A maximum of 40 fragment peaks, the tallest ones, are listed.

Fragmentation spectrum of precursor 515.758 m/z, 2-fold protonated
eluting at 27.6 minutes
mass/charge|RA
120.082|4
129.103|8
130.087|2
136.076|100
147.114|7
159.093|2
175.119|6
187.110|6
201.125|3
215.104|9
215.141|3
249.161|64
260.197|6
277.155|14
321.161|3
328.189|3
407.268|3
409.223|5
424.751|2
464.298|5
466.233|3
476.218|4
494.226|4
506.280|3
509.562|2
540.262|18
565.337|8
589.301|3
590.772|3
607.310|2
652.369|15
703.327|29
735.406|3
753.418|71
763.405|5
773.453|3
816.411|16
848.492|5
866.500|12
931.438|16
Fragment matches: 175.119: y(1) +R, 409.223: y(3) +AY, 540.262: y(4) +M, 703.327: y(5) +Y, 816.411: y(6) +I, 931.438: y(7) +D, 215.104: b(2) +VD, 328.189: b(3) +I, 321.161: y(2)-NH3, 187.110: a(2), 249.161: int(IY-CO), 277.155: int(IY), 136.076: imm Y
Rank 1: VDIYMAYR
Match confidence: 0.99
Elemental formula: C47H71N11O13S
Backbone bonds with an ion: 6 of 7
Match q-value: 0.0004
Protein: M18 family aminopeptidase (SAMN02745219_00808, A0A1M6D3I5)

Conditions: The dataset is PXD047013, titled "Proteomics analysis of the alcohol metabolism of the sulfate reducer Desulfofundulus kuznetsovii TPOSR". Organism(s): Desulfofundulus sp. TPOSR. Proteolysis: trypsin. Setup: Orbitrap Exploris 480, HCD.